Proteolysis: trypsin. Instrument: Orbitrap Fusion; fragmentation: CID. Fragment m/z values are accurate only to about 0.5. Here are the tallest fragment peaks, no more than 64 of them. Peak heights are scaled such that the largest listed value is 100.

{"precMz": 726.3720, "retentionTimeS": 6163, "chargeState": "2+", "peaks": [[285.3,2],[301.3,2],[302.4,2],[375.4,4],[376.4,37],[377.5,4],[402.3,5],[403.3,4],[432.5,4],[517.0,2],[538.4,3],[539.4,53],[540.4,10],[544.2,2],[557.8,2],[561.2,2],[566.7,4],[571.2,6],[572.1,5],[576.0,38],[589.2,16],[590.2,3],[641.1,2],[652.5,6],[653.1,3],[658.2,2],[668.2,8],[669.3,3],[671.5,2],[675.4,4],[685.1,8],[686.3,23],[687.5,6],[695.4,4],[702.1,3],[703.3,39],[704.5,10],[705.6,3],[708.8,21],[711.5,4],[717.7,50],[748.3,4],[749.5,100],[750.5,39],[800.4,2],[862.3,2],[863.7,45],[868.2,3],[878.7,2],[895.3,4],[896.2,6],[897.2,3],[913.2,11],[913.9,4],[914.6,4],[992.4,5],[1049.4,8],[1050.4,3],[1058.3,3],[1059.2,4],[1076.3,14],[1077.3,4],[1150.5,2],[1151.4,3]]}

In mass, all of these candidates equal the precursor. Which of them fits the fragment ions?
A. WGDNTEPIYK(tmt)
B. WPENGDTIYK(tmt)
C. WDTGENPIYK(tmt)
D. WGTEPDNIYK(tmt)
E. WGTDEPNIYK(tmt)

C fits best.

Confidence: high
Peak annotations: y1 at 376.4, y2 at 539.4, y3 at 652.5, y4 at 749.5, y5 at 863.7, y8^2 at 576.0, b5 at 589.2, b6 at 703.3, b7 at 800.4, b8 at 913.2, b9 at 1076.3, b5-18 at 571.2, b6-18 at 685.1, b6-17 at 686.3, b8-18 at 895.3, prec-18^2 at 717.7, y1 iso1 at 377.5, y2 iso1 at 540.4, b5 iso1 at 590.2, b6-17 iso1 at 687.5, b6 iso1 at 704.5, y4 iso1 at 750.5, b9 iso1 at 1077.3